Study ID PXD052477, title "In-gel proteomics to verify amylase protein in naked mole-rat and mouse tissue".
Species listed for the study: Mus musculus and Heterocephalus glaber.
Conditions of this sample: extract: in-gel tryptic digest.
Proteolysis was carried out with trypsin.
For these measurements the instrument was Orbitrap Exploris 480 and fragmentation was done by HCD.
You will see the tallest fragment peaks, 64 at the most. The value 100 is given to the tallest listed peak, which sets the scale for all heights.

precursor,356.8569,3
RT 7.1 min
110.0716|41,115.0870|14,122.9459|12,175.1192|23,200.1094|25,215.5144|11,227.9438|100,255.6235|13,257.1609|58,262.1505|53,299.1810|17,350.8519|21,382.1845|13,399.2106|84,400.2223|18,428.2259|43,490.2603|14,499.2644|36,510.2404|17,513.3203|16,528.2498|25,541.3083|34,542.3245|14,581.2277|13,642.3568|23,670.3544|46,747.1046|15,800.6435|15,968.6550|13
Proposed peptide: AARELEHSR 99%
Elemental formula: C43H73N17O15 | Calculated monoisotopic mass: 1067.5472 Da | Precursor mass error: +1.6 ppm | Share of listed intensity explained: 66% | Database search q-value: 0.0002 | Measured neutral mass: 1067.549 Da | Residues the ladder does not order: A2-R3
Assigned peaks: [(110.0716, "Imm-H"), (115.0870, "a2"), (175.1192, "y1"), (200.1094, "y3^2"), (255.6235, "y4-H2O^2"), (262.1505, "y2"), (299.1810, "b3"), (350.8519, "precursor-H2O^3"), (382.1845, "y3-NH3"), (399.2106, "y3"), (428.2259, "b4"), (490.2603, "y8-H2O^2"), (499.2644, "y8^2"), (510.2404, "y4-H2O"), (528.2498, "y4"), (541.3083, "b5"), (642.3568, "a6"), (670.3544, "b6")]